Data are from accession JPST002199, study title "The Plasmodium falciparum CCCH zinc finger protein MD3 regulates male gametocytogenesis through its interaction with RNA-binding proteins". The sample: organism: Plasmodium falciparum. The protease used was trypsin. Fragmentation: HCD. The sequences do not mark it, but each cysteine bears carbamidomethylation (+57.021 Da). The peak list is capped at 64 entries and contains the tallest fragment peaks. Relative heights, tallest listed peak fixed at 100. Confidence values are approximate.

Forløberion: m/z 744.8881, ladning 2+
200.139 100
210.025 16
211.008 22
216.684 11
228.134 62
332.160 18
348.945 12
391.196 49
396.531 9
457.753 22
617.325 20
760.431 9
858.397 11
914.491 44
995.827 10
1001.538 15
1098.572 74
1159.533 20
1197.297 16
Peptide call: NLYPSPSINNIEK (90%)
Chemical formula: C66H105N17O22
Calculated mass: 1487.7620 Da
Precursor mass error: -0.2 ppm
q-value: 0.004
Termini: one end was not made by the enzyme
Order taken from the database: N1-L2, P6-I8, N9-K13
Peak assignments: 200.139 (a(2)), 228.134 (b(2)), 391.196 (b(3)), 457.753 (y(8)²⁺), 617.325 (y(5)), 914.491 (y(8)), 1001.538 (y(9)), 1098.572 (y(10))